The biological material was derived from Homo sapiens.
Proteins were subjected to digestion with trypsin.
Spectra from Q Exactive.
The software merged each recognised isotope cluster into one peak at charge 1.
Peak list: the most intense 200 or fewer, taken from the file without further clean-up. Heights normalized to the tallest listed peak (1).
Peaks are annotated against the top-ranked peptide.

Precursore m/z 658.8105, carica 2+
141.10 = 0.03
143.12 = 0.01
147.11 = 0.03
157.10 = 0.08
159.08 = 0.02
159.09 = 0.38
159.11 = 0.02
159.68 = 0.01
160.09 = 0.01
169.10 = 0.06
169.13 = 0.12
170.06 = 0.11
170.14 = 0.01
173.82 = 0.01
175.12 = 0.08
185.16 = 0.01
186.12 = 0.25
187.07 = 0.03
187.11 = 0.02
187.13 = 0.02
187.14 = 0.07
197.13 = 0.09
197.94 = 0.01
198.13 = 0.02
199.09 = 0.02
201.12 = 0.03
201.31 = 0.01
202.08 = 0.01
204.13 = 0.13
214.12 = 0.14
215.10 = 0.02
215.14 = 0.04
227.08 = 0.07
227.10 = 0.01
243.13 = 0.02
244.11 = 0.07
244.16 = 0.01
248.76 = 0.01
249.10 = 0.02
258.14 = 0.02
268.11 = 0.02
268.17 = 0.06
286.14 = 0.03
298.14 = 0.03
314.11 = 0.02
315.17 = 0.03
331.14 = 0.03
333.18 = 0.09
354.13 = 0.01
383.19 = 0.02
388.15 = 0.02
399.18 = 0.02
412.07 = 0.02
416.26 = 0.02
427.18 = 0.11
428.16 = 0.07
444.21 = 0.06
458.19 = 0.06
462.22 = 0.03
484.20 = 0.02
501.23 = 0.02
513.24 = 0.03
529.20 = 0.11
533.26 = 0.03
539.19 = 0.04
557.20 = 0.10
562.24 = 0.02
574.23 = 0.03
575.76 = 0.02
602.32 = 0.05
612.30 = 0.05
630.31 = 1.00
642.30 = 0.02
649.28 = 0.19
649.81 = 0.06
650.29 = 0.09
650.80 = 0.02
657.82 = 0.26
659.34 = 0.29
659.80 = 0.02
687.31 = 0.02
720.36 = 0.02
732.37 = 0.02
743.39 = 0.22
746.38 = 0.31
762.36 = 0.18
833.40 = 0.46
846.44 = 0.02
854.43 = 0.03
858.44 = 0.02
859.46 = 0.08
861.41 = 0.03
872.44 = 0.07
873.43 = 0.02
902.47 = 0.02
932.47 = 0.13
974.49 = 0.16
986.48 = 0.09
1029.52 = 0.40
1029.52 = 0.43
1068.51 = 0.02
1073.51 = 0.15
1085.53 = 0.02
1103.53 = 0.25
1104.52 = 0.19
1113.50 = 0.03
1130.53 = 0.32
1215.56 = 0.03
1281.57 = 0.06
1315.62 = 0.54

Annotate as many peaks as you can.
147.11 -> y1, 204.13 -> y2, 333.18 -> y3, 462.22 -> y4, 533.26 -> y5, 630.31 -> y6, 743.39 -> y7, 872.44 -> y8, 986.48 -> y9, 1073.51 -> y10, 1130.53 -> y11, 244.11 -> b2, 331.14 -> b3, 574.23 -> b5, 687.31 -> b6, 1113.50 -> b10, 186.12 -> y2-H2O, 187.11 -> y2-NH3, 315.17 -> y3-H2O, 444.21 -> y4-H2O, 612.30 -> y6-H2O, 854.43 -> y8-H2O, 428.16 -> b4-NH3, 557.20 -> b5-NH3, 649.81 -> precursor-H2O++, 650.29 -> precursor-NH3++, 298.14 -> int(PAE), 388.15 -> int(GSNE), 427.18 -> int(PAEE), 159.09 -> immonium W, 160.09 -> immonium W M+1, 187.13 -> y2-H2O M+1

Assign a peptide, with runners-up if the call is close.
WGSNELPAEEGK, probability 0.99

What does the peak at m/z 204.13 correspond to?
Identity of m/z 204.13: y2 - the last 2 residues (GK), charge 1+.